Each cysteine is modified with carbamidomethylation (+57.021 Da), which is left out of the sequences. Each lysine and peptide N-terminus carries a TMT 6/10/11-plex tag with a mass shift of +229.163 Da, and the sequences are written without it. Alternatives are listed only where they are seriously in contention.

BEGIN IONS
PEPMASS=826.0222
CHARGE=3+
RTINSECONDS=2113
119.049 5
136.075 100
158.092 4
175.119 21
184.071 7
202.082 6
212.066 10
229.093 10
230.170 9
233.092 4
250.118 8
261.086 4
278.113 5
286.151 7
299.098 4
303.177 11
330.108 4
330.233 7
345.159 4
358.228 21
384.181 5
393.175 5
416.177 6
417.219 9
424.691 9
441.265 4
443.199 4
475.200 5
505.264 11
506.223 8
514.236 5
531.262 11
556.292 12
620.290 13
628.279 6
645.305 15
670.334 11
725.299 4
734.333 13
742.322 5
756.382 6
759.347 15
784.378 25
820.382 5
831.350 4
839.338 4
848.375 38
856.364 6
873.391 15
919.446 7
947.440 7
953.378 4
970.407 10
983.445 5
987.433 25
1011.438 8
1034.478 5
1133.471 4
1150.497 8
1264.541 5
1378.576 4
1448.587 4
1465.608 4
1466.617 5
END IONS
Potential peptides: {"QM(+15.99)DNNYSNNYNNNNNNQR": "near certain"}
PTMs: oxidation on M2; Precursor error: +1.1 ppm; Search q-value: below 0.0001; Protein match: Trailer hitch, isoform H (tral, M9PF20); Residues: 308-325; Organism: Drosophila melanogaster; Measured neutral mass: 2475.045 Da; Residues whose order the peaks leave open: none
Explained peaks: imm Y at 136.075, b5 at 848.375, b5-CH4SO at 784.378, y8 at 987.433, y1 at 175.119, b1 at 358.228, y7 at 873.391, y6 at 759.347, y5 at 645.305, b3 at 620.290, b4 at 734.333, b3-CH4SO at 556.292, y4 at 531.262, y2 at 303.177, b4-CH4SO at 670.334, b2 at 505.264, internal NN at 229.093, y8-NH3 at 970.407, y3 at 417.219, tag ion at 230.170, y9 at 1150.497, b6 at 1011.438, internal NY-CO at 250.118, internal SN-H2O at 184.071, b6-CH4SO at 947.440, a1 at 330.233, y2-NH3 at 286.151, y7-NH3 at 856.364, internal SN at 202.082, y5-NH3 at 628.279, y4-NH3 at 514.236, y6-NH3 at 742.322, a6 at 983.445, y12 iso1 at 1466.617, y10 at 1264.541, a5 at 820.382, internal NY at 278.113, b7-CH4SO at 1034.478, b5-NH3 at 831.350, y9-NH3 at 1133.471, y12 at 1465.608, y1-NH3 at 158.092, b2-CH4SO at 441.265, y12-NH3 at 1448.587, y11 at 1378.576

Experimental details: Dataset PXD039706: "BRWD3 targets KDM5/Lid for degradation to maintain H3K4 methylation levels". Organism: Drosophila melanogaster. Sample conditions: material: embryos; time: 18-24 h after egg laying; extract: anti-HA immunoprecipitation; mixed conditions: BRWD3-HA IP and Oregon-R control IP, 3 replicates each. Protease: trypsin. MS instrument: Orbitrap Fusion | fragmentation: HCD.